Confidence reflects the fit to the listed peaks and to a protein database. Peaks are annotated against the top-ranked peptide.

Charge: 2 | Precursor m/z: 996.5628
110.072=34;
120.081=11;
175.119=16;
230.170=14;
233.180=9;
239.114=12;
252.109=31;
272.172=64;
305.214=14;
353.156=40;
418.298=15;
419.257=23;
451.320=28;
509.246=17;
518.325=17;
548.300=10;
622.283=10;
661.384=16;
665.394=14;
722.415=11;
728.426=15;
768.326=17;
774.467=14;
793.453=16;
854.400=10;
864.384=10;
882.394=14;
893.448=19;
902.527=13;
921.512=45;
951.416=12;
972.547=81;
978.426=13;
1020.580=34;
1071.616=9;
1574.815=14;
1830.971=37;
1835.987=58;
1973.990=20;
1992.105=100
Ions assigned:
mz,ion
451.320,y1
728.426,y4
972.547,y6
1071.616,y7
419.257,b1
518.325,b2
665.394,b3
722.415,b4
793.453,b5
921.512,b6
1020.580,b7
120.081,immonium F
305.214,cleaved tag
Peptide call: (+304.21)-NVFGAQVPFGGYK(+304.21) 99%
Theoretical neutral mass: 1991.1126 Da; Precursor error: -0.8 ppm; Backbone bonds with an ion: 9 of 12; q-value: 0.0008; Precursor neutral mass: 1991.111 Da; Termini: one end was not made by the enzyme; Order taken from the database: P8-F9, G10-Y12

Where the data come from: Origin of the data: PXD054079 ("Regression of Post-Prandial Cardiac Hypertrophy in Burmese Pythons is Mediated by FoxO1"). Material from Python bivittatus was analysed. The sample: material: heart ventricle tissue; mixed: pooled feeding timepoints (TMT multiplex). The digest was prepared with trypsin. Acquisition was done on Q Exactive HF-X. Charge deconvolution was applied to those fragments whose charge was readable.